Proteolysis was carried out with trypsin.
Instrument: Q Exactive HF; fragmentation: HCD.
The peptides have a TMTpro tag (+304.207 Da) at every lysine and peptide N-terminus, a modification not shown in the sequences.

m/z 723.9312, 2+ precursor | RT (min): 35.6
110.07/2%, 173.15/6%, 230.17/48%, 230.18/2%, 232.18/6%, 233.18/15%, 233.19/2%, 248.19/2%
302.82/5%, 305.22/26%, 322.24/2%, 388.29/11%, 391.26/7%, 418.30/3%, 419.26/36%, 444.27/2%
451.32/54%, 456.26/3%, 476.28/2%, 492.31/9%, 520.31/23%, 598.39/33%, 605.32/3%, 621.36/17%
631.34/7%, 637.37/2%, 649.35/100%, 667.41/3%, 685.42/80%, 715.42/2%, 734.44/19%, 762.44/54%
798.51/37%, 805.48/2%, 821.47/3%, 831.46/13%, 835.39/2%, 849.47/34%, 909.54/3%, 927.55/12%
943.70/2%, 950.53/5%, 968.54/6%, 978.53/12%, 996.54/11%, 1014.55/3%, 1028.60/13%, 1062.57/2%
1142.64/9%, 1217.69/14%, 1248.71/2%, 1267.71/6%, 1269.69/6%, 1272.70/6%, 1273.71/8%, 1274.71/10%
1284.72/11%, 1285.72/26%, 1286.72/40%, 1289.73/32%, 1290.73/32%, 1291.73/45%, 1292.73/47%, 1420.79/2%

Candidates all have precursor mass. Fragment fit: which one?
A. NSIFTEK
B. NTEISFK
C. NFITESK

NTEISFK, candidate B.

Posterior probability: 99%
Explained peaks:
ion	m/z
intact tag	305.22
a1	391.26
b1	419.26
y1	451.32
a2	492.31
b2	520.31
y2	598.39
a3	621.36
b3-H2O	631.34
b3	649.35
y3-H2O	667.41
y3	685.42
p-NH3++	715.42
a4	734.44
b4	762.44
y4	798.51
a5	821.47
b5-H2O	831.46
b5	849.47
y5-H2O	909.54
y5	927.55
a6	968.54
b6-H2O	978.53
b6	996.54
y6	1028.60